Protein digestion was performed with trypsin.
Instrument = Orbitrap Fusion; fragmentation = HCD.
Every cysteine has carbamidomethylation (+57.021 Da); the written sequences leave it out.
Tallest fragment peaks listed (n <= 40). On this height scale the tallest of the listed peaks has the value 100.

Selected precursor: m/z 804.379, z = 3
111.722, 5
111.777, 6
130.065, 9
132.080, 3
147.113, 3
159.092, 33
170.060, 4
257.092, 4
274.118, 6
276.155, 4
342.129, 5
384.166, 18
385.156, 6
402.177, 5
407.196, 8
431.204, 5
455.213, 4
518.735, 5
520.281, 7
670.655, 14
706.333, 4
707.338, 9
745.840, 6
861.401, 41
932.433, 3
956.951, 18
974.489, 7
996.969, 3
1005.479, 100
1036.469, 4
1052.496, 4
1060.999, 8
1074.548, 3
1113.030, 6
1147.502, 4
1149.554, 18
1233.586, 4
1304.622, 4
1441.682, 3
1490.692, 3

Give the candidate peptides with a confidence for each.
WSQPPTCLHACVIPEDIMEK [0.99]

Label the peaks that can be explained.
147.113 -> y1 | 276.155 -> y2 | 407.196 -> y3 | 520.281 -> y4 | 861.401 -> y7 | 431.204 -> y7^2+ | 974.489 -> y8 | 1233.586 -> y10 | 1304.622 -> y11 | 1441.682 -> y12 | 956.951 -> y16^2+ | 1005.479 -> y17^2+ | 670.655 -> y17^3+ | 1113.030 -> y19^2+ | 274.118 -> b2 | 402.177 -> b3 | 996.969 -> y17-NH3^2+ | 1060.999 -> y18-NH3^2+ | 384.166 -> b3-H2O | 342.129 -> internal PED | 455.213 -> internal IPED | 706.333 -> internal PPTCLH | 159.092 -> W immonium